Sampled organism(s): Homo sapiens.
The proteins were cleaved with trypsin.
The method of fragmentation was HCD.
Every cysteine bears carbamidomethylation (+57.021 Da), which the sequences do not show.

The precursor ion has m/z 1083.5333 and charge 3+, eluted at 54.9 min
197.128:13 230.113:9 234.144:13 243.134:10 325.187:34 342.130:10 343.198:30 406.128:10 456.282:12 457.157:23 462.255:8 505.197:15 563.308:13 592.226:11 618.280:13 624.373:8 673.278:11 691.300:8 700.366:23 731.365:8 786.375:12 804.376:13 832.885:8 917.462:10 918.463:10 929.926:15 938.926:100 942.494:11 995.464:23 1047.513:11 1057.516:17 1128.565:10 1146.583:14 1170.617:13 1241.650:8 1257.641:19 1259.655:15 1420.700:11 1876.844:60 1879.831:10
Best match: LTQLSVM(ox)EEVLIPDEDYSLDEIHTEVSK
How sure: near certain, 99%
Lower-ranked matches: none
Calculated monoisotopic mass: 3247.5694 Da; Mass error: +2.7 ppm; Explained intensity: 86%; Protein's organism: Homo sapiens; Observed mass: 3247.578 Da; Order not fixed by the main ion series: L1-Q3, S5-E8, P13-D14, E15-D16, E21-I22, E25-V26, S27-K28
Interpreted peaks:
| m/z | ion |
|---|---|
| 938.926 | y16(2+) |
| 1876.844 | y16 |
| 325.187 | b3-18 |
| 343.198 | b3 |
| 457.157 | internal-PDED |
| 700.366 | y6 |
| 995.464 | y17(2+) |
| 1257.641 | y11 |
| 1057.516 | y9 |
| 1259.655 | b11 |
| 505.197 | internal-VM(ox)EE |
| 929.926 | y16-18(2+) |
| 1146.583 | b10 |
| 1170.617 | y10 |
| 563.308 | y5 |
| 197.128 | b2-18 |
| 234.144 | y2 |
| 456.282 | b4 |
| 1047.513 | b9 |
| 942.494 | y8 |
| 1420.700 | y12 |
| 918.463 | b8 |
| 1128.565 | b10-18 |
| 243.134 | internal-EI |
| 342.130 | internal-PDE |
| 406.128 | internal-M(ox)EE |
| 230.113 | internal-TQ |
| 624.373 | b6-18 |
| 1241.650 | b11-18 |
| 832.885 | y14(2+) |
| 462.255 | y4 |